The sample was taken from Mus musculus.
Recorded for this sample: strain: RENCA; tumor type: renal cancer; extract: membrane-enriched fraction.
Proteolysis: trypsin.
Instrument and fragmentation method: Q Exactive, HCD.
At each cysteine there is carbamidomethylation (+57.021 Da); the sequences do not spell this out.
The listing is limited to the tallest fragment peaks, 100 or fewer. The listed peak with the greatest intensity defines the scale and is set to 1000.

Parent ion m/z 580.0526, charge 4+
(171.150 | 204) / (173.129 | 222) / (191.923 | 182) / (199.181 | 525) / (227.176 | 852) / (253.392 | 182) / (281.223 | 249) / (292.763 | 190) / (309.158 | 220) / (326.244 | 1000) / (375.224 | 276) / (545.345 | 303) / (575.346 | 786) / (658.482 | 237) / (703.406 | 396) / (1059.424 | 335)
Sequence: LLVVPMDGSHWFTMQTVVEK - good
Modified residues: none | Monoisotopic mass: 2316.1646 Da | Share of listed intensity explained: 62% | Backbone bonds with an ion: 5 of 19 | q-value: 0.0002 | Neutral mass: 2316.181 Da
Ion assignments:
199.181 → a2
227.176 → b2
326.244 → b3
375.224 → y3
575.346 → y5
703.406 → y6